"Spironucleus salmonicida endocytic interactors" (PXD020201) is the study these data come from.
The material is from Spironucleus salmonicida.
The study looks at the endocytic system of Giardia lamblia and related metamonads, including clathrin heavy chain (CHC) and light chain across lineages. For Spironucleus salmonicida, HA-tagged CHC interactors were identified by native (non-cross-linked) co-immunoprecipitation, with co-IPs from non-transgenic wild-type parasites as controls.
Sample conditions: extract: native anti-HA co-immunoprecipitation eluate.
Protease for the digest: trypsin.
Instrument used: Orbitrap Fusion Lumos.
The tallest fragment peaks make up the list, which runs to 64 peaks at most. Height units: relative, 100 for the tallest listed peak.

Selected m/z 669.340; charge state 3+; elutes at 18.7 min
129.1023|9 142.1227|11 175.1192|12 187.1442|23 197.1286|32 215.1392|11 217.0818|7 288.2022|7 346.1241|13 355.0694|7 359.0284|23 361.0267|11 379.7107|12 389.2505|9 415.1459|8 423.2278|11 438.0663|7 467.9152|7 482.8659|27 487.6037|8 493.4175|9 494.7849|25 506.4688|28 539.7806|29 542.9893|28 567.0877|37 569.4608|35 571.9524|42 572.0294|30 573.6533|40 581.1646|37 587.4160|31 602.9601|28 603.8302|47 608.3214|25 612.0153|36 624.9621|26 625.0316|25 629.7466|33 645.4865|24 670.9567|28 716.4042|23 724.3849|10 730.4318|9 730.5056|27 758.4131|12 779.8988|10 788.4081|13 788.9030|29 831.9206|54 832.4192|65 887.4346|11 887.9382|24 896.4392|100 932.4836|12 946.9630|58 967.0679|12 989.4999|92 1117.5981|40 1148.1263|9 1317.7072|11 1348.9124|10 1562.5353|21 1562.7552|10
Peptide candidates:
#1 LTESEESIKGSEQAQTLR: secure
Mods: none | Calculated mass: 2004.9964 Da | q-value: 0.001 | Species: Spironucleus salmonicida | Precursor neutral mass: 2004.998 Da | Order not shown by the fragments: S7-I8, Q13-Q15
Matched peaks: y16 2+ at 896.4392 | y9 at 989.4999 | y15 2+ isotope at 832.4192 | y17 2+ at 946.9630 | y15 2+ at 831.9206 | y10 at 1117.5981 | b2-H2O at 197.1286 | y6 at 716.4042 | a2 at 187.1442 | y14 2+ at 788.4081 | ESE internal at 346.1241 | y8 at 932.4836 | y1 at 175.1192 | y7 2+ at 423.2278 | y16-H2O 2+ at 887.4346 | y12 at 1317.7072 | b2 at 215.1392 | y3 at 389.2505 | y2 at 288.2022